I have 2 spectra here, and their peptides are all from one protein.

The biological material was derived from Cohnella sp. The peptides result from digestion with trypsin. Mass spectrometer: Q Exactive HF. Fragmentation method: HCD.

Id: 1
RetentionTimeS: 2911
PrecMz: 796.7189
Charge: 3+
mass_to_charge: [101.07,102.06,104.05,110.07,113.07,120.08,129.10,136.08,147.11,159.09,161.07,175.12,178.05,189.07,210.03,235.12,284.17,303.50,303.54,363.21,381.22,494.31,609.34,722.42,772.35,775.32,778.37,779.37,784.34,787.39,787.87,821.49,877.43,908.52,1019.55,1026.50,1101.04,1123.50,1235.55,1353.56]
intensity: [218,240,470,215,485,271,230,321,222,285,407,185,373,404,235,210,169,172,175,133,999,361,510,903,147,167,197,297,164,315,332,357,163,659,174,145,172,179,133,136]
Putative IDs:
- GMMTTIHSYTNDQSVLDLPHK (confidence 99%)
Matched peaks:
y1: 147.11
y2: 284.17
y3: 381.22
y4: 494.31
y5: 609.34
y6: 722.42
y7: 821.49
y8: 908.52
y15(2+): 877.43
b2: 189.07
b7: 772.35
b10: 1123.50
b14(2+): 784.34
y1-H2O: 129.10
y3-H2O: 363.21
y9-NH3: 1019.55
y18-NH3(2+): 1026.50
b14-H2O(2+): 775.32
a2: 161.07
PH internal: 235.12
imm. Q: 101.07
imm. M: 104.05
imm. H: 110.07
imm. Y: 136.08

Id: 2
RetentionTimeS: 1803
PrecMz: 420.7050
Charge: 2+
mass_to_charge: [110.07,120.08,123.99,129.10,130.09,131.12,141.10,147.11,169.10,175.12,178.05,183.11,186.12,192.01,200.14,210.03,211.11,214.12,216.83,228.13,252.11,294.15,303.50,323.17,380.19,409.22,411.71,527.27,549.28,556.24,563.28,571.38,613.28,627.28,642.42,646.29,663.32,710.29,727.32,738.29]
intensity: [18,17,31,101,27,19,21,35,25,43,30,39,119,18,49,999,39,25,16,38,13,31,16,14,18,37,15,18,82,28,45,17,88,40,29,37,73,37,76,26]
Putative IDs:
- LNGM(+15.99)SFR (confidence 98%)
Matched peaks:
y1: 175.12
y3: 409.22
y5: 613.28
y6: 727.32
b2: 228.13
y5-CH4SO: 549.28
y6-CH4SO: 663.32
y6-NH3: 710.29
b2-NH3: 211.11
a2: 200.14
imm. F: 120.08

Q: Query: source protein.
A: Glyceraldehyde-3-phosphate dehydrogenase (gap, A0ABT6TRD7, Cohnella hashimotonis).

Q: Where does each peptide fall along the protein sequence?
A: GMMTTIHSYTNDQSVLDLPHK (173-193), LNGMSFR (227-233).

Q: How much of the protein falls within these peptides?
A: The protein has 335 residues and they cover 28 of them (8%).